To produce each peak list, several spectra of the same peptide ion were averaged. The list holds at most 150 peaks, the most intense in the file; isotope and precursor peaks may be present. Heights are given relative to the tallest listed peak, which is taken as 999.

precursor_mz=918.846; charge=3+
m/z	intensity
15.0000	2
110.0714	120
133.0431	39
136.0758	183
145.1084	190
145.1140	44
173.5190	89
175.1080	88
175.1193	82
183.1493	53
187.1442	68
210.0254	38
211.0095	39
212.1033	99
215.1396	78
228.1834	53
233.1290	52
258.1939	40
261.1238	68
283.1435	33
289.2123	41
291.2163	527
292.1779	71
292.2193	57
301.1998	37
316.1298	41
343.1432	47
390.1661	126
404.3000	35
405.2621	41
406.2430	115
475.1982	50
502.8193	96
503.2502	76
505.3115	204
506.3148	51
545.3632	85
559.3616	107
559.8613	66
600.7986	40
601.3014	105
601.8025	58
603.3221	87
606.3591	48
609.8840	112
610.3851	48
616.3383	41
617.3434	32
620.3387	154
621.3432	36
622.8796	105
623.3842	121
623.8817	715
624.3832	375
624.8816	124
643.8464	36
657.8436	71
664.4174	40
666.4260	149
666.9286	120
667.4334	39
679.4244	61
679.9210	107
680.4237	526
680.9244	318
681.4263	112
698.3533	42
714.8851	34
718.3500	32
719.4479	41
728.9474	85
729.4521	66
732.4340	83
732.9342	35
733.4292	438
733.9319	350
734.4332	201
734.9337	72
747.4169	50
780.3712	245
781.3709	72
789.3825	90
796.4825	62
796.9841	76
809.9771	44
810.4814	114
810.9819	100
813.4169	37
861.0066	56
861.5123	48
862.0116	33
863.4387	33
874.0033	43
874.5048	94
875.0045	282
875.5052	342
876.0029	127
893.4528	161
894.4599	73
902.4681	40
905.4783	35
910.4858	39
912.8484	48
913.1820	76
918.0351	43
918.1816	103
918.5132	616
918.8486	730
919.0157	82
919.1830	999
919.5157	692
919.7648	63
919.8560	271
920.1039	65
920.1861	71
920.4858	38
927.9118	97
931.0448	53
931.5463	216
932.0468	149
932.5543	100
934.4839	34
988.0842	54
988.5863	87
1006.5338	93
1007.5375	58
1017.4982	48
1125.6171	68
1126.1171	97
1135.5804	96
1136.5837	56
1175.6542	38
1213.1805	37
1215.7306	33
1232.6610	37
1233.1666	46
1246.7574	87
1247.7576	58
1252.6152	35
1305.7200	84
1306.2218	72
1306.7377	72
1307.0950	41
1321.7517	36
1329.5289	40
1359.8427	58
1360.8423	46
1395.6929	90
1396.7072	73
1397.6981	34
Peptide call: [iTRAQ4plex]-WK[iTRAQ4plex]EK[iTRAQ4plex]LELPYELLC[Carbamidomethyl]DVDK[iTRAQ4plex] [98%]
Modified residues: an iTRAQ 4-plex tag on the N-terminus, an iTRAQ 4-plex tag on K2, an iTRAQ 4-plex tag on K4, carbamidomethylation on C13 and an iTRAQ 4-plex tag on K17
Chemical formula: C116[13C]12H204N26[15N]4O34S
Matched intensity: 62%
Backbone bonds with an ion: 14 of 16
Residues whose order the peaks leave open: W1-E3
Interpreted peaks:
mz,ion
919.1830,prec 3+ 13C
918.8486,prec 3+
623.8817,b6 2+
919.5157,prec 3+ 13C2
291.2163,y1
680.4237,b7 2+
624.3832,b6 2+ 13C
875.5052,b10 2+ 13C
680.9244,b7 2+ 13C
875.0045,b10 2+
919.8560,prec 3+ 13C3
780.3712,y5
931.5463,b11 2+
505.3115,y3
145.1084,whole tag
136.0758,Imm-Y
893.4528,y6
620.3387,y4
932.0468,b11 2+ 13C
876.0029,b10 2+ 13C2
390.1661,int. PYE
624.8816,b6 2+ 13C2
406.2430,y2
810.4814,b9 2+
681.4263,b7 2+ 13C2
559.3616,b5 2+
932.5543,b11 2+ 13C2
810.9819,b9 2+ 13C
1126.1171,b14 2+ 13C
1135.5804,y8
502.8193,b4 2+
1006.5338,y7
1395.6929,y10
988.5863,b12 2+ 13C
1246.7574,b6
728.9474,b8 2+
732.4340,b3
913.1820,prec-H2O 3+ 13C
503.2502,int. ELPY
1396.7072,y10 13C
894.4599,y6 13C
781.3709,y5 13C
1125.6171,b14 2+
261.1238,int. PY
559.8613,b5 2+ 13C
729.4521,b8 2+ 13C
1007.5375,y7 13C
1247.7576,b6 13C
1359.8427,b7
292.2193,y1 13C
1136.5837,y8 13C
988.0842,b12 2+
233.1290,int. PY-CO
506.3148,y3 13C
912.8484,prec-H2O 3+
1360.8423,b7 13C
1233.1666,b16 2+ 13C
698.3533,y10 2+
616.3383,int. PYELL
133.0431,Imm-C(cam)
1232.6610,b16 2+
621.3432,y4 13C
1397.6981,y10 13C2
617.3434,int. PYELL 13C

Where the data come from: Species of origin: Plasmodium falciparum. Fragmentation method: HCD.